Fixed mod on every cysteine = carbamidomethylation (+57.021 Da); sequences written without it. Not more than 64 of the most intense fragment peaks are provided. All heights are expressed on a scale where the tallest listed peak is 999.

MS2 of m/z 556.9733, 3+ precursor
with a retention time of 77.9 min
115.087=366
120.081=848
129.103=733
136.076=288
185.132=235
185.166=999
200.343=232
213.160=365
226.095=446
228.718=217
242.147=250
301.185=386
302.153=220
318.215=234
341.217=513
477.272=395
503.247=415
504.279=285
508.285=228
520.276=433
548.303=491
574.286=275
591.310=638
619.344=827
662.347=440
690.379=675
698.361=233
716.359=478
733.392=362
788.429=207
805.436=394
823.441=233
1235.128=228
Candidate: VIQYFATIAAASDK[Carbamyl]K (highly likely, 90%)
PTMs: carbamylation on K14; Chemical formula: C76H121N19O23; Theoretical neutral mass: 1667.8883 Da; Precursor mass error: +5.9 ppm; Matched intensity: 61%; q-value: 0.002; Order not fixed by the main ion series: V1-I2, F5-T7, S12-D13, K14-K15
Peak identities: 120.081 -> imm. F, 129.103 -> y1-H2O, 136.076 -> imm. Y, 185.166 -> a2, 213.160 -> b2, 301.185 -> y2-NH3, 318.215 -> y2, 341.217 -> b3, 503.247 -> y4-NH3, 504.279 -> b4, 520.276 -> y4, 574.286 -> y5-NH3, 591.310 -> y5, 662.347 -> y6, 716.359 -> y7-NH3, 733.392 -> y7, 805.436 -> b7-H2O, 823.441 -> b7

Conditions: Organisms in this study: Anolis carolinensis and Pogona vitticeps. The study tests whether genes linked to claws (hair keratin homologs and epidermal differentiation complex genes EDYM1 and EDCCs) are expressed as proteins in lizard claws. Claws or claw-bearing toes and skin of the green anole and bearded dragon were compared by shotgun proteomics. Experimental condition: material: back skin. The protease used was trypsin. Fragment spectra were generated by HCD and measured on Orbitrap Exploris 480.